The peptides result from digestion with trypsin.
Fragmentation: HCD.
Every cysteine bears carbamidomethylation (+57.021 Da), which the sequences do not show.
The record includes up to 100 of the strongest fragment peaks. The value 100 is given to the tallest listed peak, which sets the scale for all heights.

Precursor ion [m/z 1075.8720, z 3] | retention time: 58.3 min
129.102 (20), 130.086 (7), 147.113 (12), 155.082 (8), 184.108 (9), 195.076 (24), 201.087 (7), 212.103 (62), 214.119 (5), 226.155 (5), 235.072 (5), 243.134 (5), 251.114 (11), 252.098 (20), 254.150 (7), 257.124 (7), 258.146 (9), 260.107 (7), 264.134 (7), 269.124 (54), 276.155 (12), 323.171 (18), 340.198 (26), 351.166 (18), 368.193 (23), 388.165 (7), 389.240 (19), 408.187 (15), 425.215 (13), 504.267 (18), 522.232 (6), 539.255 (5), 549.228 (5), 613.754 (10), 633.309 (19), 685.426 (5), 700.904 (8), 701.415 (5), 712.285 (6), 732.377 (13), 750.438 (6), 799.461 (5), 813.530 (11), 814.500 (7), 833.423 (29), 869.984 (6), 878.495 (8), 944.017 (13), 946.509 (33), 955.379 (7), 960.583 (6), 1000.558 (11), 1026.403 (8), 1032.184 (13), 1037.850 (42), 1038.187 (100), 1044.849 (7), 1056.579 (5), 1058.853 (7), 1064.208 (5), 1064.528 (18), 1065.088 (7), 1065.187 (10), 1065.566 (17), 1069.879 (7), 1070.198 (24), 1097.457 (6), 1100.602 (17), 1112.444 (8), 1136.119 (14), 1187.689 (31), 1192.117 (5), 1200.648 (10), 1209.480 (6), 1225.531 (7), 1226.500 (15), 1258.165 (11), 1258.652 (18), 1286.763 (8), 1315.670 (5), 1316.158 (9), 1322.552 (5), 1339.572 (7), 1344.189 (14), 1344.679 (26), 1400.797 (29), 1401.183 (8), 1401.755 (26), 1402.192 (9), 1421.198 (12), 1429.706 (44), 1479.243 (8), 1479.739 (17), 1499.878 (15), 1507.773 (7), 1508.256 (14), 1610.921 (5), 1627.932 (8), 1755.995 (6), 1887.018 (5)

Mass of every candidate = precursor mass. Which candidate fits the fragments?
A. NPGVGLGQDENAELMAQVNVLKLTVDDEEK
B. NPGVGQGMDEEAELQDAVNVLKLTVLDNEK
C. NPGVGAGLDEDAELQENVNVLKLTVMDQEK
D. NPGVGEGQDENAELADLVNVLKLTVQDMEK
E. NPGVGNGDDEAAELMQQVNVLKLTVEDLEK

Best fit: E
Ion matches (b and y): 12 for A, 11 for B, 12 for C, 13 for D and 41 for E.

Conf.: confident
Fragment assignments: y29+++ isotope (1038.187), b2 (212.103), b3 (269.124), y26++ (1429.706), y29+++ (1037.850), y8 (946.509), y10 (1187.689), y7 (833.423), y12 (1400.797), a4 (340.198), y24++ isotope (1344.679), precursor-NH3+++ (1070.198), b2-NH3 (195.076), b4 (368.193), b3-NH3 (252.098), y1-H2O (129.102), y3 (389.240), y5 (633.309), b4-NH3 (351.166), y4 (504.267), y27++ isotope (1479.739), y19++ (1100.602), b5-NH3 (408.187), b13 (1226.500), y13 (1499.878), y20++ (1136.119), y24++ (1344.189), y6 (732.377), b5 (425.215), y16++ (944.017), y2 (276.155), y26-NH3++ (1421.198), y1 (147.113), y22++ (1258.165), y17++ (1000.558), b3-H2O (251.114), y21++ (1200.648), a2 (184.108), y2-H2O (258.146), y27++ (1479.243), y25++ (1401.183), y14 (1627.932), y11 (1286.763), internal PG (155.082), b11 (1026.403), y15++ (878.495), y12++ (700.904), y18++ (1065.088), y1-NH3 (130.086), internal QQ (257.124), precursor-H2O+++ (1069.879), b14 (1339.572), y28++ (1507.773), internal PGV (254.150), internal MQ (260.107), b10 (955.379), internal EA (201.087), internal MQQ (388.165), b6-NH3 (522.232), y15 (1755.995), b12 (1097.457), y13++ (750.438), b13-NH3 (1209.480), y15-NH3++ (869.984), b6 (539.255), internal VN (214.119), y14-NH3 (1610.921), y16 (1887.018), internal EL (243.134), y23++ (1315.670), y21-NH3++ (1192.117), b14-NH3 (1322.552), y9-H2O (1056.579)